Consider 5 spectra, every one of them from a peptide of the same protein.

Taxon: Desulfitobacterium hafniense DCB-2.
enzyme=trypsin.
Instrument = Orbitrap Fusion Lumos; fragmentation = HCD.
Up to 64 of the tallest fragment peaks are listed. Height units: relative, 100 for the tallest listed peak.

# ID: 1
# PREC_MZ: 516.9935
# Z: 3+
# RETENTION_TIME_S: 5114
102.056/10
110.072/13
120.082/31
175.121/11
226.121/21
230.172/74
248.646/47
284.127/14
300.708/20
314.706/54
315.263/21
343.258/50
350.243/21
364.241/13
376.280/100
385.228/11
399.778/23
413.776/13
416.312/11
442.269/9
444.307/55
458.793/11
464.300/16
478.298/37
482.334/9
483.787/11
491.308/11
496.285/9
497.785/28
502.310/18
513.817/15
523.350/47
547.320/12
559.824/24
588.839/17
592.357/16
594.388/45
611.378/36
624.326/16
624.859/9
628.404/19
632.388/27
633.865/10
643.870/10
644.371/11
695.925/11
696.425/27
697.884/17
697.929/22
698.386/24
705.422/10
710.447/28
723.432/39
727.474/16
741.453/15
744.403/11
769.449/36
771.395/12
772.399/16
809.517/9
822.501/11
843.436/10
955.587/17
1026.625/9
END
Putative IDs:
1. [+229.1629]-RLEVVEAFK[+229.1629] (0.99)
Explained peaks: 102.056 E immonium, 120.082 F immonium, 230.172 whole tag, 314.706 b3(2+), 364.241 b4(2+), 376.280 y1, 413.776 b5(2+), 478.298 b6(2+), 482.334 b2-NH3, 513.817 b7(2+), 523.350 y2, 594.388 y3, 611.378 b3-NH3, 628.404 b3, 705.422 y4-H2O, 710.447 b4-NH3, 723.432 y4, 727.474 b4, 809.517 b5-NH3, 822.501 y5, 955.587 b6, 1026.625 b7

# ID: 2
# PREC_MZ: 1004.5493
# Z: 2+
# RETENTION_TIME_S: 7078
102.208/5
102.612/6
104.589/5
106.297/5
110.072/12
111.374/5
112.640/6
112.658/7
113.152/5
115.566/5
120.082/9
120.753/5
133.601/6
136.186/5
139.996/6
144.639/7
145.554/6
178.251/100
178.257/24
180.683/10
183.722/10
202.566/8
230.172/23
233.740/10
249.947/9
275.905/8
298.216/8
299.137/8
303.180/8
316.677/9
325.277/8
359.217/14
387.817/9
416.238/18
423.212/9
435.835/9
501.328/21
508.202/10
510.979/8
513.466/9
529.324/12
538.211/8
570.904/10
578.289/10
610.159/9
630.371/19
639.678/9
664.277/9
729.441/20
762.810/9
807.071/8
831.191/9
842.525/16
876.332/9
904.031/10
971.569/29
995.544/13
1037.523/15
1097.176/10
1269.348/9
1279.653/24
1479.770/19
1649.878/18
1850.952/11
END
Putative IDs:
1. [+229.1629]-EGLTVLEYFISSHGAR (0.99)
Explained peaks: 110.072 H immonium, 120.082 F immonium, 230.172 whole tag, 303.180 y3, 359.217 b1, 416.238 b2, 423.212 y4-NH3, 501.328 a3, 529.324 b3, 630.371 b4, 729.441 b5, 842.525 b6, 971.569 b7, 995.544 prec-H2O(2+), 1037.523 y9, 1279.653 y11, 1479.770 y13, 1649.878 y15

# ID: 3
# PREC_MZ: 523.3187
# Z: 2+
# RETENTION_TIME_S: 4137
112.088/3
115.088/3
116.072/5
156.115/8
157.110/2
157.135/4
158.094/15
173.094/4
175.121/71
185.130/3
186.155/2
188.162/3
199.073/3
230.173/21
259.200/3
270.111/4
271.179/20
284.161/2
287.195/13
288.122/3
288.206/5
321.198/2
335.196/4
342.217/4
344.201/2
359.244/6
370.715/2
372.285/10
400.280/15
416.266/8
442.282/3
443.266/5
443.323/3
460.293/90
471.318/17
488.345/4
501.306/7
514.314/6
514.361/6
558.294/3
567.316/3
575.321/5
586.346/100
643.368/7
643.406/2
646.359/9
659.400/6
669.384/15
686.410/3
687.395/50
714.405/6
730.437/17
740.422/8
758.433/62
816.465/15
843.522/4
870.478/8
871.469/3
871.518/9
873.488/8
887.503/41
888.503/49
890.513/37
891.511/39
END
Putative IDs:
1. [+229.1629]-GLADTALR (0.99)
Explained peaks: 112.088 R-NH3 immonium, 157.110 y1-H2O, 157.135 int. LA-CO, 158.094 y1-NH3, 173.094 int. TA, 175.121 y1, 185.130 int. LA, 230.173 whole tag, 259.200 a1, 270.111 int. ADT-H2O, 271.179 y2-NH3, 287.195 b1, 288.122 int. ADT, 288.206 y2, 342.217 y3-NH3, 359.244 y3, 372.285 a2, 400.280 b2, 442.282 y4-H2O, 443.266 y4-NH3, 443.323 a3, 460.293 y4, 471.318 b3, 514.314 prec-H2O(2+), 558.294 y5-NH3, 575.321 y5, 586.346 b4, 646.359 y6, 659.400 a5, 669.384 b5-H2O, 687.395 b5, 730.437 a6, 740.422 b6-H2O, 758.433 b6, 843.522 a7, 871.518 b7

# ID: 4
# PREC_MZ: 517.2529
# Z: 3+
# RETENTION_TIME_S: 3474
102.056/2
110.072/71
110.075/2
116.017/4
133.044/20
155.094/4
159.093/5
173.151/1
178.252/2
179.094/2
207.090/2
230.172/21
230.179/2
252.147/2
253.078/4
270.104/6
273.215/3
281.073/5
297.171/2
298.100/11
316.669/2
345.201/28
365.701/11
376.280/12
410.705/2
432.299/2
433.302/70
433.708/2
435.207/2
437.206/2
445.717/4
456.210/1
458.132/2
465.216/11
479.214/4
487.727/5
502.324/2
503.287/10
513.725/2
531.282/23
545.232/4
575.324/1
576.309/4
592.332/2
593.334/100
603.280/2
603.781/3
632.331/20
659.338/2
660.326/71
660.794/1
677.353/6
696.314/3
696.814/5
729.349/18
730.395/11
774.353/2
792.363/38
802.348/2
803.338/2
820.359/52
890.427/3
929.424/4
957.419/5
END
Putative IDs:
1. [+229.1629]-DWEC[+57.0215]HC[+57.0215]GK[+229.1629] (0.99)
Explained peaks: 102.056 E immonium, 110.072 H immonium, 133.044 C(cam) immonium, 159.093 W immonium, 230.172 whole tag, 270.104 int. C[+57.0215]H-CO, 297.171 y3(2+), 298.100 int. C[+57.0215]H, 345.201 b1, 365.701 y4(2+), 376.280 y1, 433.302 y2, 437.206 y5-NH3(2+), 445.717 y5(2+), 458.132 int. C[+57.0215]HC[+57.0215], 479.214 b5(2+), 503.287 a2, 531.282 b2, 575.324 y3-H2O, 576.309 y3-NH3, 593.334 y3, 603.280 y7(2+), 603.781 y7(2+) isotope, 632.331 a3, 660.326 b3, 730.395 y4, 792.363 a4, 802.348 b4-H2O, 820.359 b4, 890.427 y5, 929.424 a5, 957.419 b5

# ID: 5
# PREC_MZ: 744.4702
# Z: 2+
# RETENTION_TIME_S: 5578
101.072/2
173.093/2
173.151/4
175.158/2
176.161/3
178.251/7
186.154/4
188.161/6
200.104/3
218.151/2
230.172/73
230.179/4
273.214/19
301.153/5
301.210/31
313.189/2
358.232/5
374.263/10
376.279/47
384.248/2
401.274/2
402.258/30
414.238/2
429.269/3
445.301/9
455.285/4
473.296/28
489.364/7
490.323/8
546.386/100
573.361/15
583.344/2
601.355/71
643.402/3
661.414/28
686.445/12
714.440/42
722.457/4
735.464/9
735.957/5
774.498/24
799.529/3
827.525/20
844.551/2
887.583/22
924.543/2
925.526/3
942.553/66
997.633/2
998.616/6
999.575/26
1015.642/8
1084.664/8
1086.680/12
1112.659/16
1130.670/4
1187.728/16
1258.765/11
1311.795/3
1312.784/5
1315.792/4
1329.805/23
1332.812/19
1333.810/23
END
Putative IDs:
1. [+229.1629]-ATAQLLDGIK[+229.1629] (0.99)
Explained peaks: 101.072 Q immonium, 173.093 int. TA, 200.104 int. AQ, 230.172 whole tag, 273.214 a1, 301.153 int. TAQ, 301.210 b1, 313.189 int. AQL, 374.263 a2, 376.279 y1, 384.248 b2-H2O, 402.258 b2, 414.238 int. TAQL, 445.301 a3, 455.285 b3-H2O, 473.296 b3, 489.364 y2, 546.386 y3, 573.361 a4, 583.344 b4-H2O, 601.355 b4, 643.402 y4-H2O, 661.414 y4, 686.445 a5, 714.440 b5, 735.464 prec-H2O(2+), 735.957 prec-NH3(2+), 774.498 y5, 799.529 a6, 827.525 b6, 887.583 y6, 924.543 b7-H2O, 925.526 b7-NH3, 942.553 b7, 997.633 y7-H2O, 998.616 y7-NH3, 999.575 b8, 1015.642 y7, 1084.664 a9, 1086.680 y8, 1112.659 b9, 1187.728 y9

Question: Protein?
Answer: DNA-directed RNA polymerase subunit beta' (rpoC, Q250N9).

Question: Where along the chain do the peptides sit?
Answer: DWECHCGK (63-70), RLEVVEAFK (215-223), ATAQLLDGIK (597-606), EGLTVLEYFISSHGAR (731-746), GLADTALR (748-755).

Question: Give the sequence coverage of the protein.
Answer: 4% coverage, from 51 of 1161 residues.